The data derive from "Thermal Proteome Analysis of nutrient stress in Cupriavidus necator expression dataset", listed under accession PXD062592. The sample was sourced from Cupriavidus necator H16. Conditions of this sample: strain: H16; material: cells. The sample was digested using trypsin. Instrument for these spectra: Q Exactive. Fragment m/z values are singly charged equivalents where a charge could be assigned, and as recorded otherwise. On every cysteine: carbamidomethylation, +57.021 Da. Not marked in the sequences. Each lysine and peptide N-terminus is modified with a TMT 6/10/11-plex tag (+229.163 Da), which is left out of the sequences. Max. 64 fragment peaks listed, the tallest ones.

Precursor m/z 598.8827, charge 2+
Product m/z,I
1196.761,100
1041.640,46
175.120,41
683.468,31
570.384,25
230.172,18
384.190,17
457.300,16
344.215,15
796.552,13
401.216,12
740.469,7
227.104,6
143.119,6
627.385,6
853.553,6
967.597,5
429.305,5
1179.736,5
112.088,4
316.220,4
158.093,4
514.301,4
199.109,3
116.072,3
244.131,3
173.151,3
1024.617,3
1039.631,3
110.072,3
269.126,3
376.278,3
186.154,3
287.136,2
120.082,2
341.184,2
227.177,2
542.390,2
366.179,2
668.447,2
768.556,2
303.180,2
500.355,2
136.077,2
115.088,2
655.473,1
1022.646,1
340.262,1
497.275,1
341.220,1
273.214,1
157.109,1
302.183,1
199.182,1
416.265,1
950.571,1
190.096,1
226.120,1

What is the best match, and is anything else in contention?
NLLLIPER
How sure: 0.99

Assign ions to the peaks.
[(112.088, "imm R-NH3"), (157.109, "y1-H2O"), (158.093, "y1-NH3"), (175.120, "y1"), (199.109, "int. PE-CO"), (199.182, "int. LL-CO"), (227.104, "int. PE"), (227.177, "int. LL"), (230.172, "whole tag"), (287.136, "y2-NH3"), (316.220, "a1"), (340.262, "int. LLL"), (344.215, "b1"), (384.190, "y3-NH3"), (401.216, "y3"), (429.305, "a2"), (457.300, "b2"), (497.275, "y4-NH3"), (514.301, "y4"), (542.390, "a3"), (570.384, "b3"), (627.385, "y5"), (655.473, "a4"), (683.468, "b4"), (740.469, "y6"), (768.556, "a5"), (796.552, "b5"), (853.553, "y7"), (1022.646, "b7"), (1196.761, "prec")]

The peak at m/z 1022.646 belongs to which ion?
The annotation at m/z 1022.646 is b7, which stands for the first 7 residues (NLLLIPE), charge 1+.